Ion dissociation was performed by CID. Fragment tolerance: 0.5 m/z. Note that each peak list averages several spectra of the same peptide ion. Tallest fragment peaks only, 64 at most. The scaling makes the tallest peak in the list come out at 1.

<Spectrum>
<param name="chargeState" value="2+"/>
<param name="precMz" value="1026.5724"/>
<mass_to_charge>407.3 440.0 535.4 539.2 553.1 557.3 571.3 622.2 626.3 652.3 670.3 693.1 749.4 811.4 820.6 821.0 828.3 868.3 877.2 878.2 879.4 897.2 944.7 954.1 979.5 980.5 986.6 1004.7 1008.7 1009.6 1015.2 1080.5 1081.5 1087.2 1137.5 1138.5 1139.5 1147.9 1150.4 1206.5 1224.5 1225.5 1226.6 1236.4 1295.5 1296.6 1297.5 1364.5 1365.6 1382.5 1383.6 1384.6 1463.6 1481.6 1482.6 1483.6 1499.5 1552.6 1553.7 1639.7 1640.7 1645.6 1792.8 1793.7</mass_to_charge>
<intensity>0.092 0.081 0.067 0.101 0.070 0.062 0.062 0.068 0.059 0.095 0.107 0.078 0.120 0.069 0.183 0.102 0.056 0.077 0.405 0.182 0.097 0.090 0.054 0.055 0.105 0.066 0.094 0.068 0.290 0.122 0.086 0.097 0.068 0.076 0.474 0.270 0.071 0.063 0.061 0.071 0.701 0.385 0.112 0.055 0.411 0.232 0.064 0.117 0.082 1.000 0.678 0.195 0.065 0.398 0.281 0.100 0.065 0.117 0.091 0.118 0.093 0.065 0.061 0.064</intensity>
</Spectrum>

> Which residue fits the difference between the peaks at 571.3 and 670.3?
The spacing of 99.0 matches valine (V), whose residue mass is 99.1.

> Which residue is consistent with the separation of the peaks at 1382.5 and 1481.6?
A residue mass of 99.1, that of valine (V), matches the observed gap of 99.1.

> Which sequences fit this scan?
* WLLSAVSASGTTETLKFLK [0.99]

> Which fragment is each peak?
407.3 is y3, 535.4 is y4, 553.1 is b5-H2O, 571.3 is b5, 652.3 is b6-H2O, 670.3 is b6, 749.4 is y6, 820.6 is y16²⁺, 828.3 is b8, 877.2 is y17²⁺, 897.2 is b9-H2O or b17²⁺, 979.5 is y8, 980.5 is y8 13C, 1080.5 is y9, 1081.5 is y9 13C, 1137.5 is y10, 1138.5 is y10 13C, 1206.5 is y11-H2O, 1224.5 is y11, 1225.5 is y11 13C, 1295.5 is y12, 1296.6 is y12 13C, 1364.5 is y13-H2O, 1365.6 is y13-H2O 13C, 1382.5 is y13, 1383.6 is y13 13C, 1463.6 is y14-H2O, 1481.6 is y14, 1482.6 is y14 13C, 1499.5 is b15-H2O, 1552.6 is y15, 1553.7 is y15 13C, 1639.7 is y16, 1640.7 is y16 13C, 1645.6 is b16, 1792.8 is b17, 1793.7 is b17 13C

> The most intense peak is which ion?
The signal at m/z 1382.5 corresponds to y13, namely the last 13 residues (SASGTTETLKFLK), charge 1+.